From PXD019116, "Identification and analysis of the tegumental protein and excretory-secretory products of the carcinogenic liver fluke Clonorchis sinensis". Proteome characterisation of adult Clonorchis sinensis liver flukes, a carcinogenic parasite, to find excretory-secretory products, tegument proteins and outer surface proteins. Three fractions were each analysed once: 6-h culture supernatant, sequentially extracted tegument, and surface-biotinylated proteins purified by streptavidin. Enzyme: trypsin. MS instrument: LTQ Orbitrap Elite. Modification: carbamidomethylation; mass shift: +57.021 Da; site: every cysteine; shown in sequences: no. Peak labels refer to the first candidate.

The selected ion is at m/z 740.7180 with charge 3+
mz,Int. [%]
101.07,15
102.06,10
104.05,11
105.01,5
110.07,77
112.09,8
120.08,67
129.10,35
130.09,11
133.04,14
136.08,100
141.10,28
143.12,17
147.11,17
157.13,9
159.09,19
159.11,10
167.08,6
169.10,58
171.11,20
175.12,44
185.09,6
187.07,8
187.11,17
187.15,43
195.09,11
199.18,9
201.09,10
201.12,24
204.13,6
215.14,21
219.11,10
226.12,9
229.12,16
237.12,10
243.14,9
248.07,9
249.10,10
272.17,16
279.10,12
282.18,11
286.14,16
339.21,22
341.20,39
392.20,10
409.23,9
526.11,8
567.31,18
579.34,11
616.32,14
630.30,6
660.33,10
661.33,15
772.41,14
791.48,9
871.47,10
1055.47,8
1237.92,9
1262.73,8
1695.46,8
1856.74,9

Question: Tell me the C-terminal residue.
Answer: K = lysine.

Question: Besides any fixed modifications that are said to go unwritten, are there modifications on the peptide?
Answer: Modifications to report: none.

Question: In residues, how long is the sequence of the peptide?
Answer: Number of residues: 21.

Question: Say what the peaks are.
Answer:
101.07: Imm-Q
110.07: Imm-H
120.08: Imm-F
129.10: y1-H2O
130.09: y1-NH3
133.04: Imm-C(cam)
136.08: Imm-Y
141.10: a2
143.12: int(IG-CO)
147.11: y1
169.10: b2
171.11: int(IG)
187.11: y2-NH3
195.09: int(HG)
201.12: int(ID-CO)
204.13: y2
229.12: int(ID)
248.07: int(SC)
282.18: b3
286.14: int(GID)
339.21: b4
341.20: y3
567.31: b6
616.32: y5
772.41: y7
871.47: y8

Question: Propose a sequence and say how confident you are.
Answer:
#1 PAIGIDLGTTYSCVGVFQHGK - 99%

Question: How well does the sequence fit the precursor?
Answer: m/z calculated: 740.7088. Resulting error: +12.5 ppm.

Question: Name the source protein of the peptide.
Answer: Heat shock-related 70 kDa protein 2 (Hspa2, P14659, Rattus norvegicus), residues 6 to 26 (not unique: other genes encoding it, 2).

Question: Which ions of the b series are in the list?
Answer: b2, b3, b4 and b6.

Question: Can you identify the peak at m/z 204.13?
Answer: That's y2 at m/z 204.13, in other words the last 2 residues (GK), charge 1+.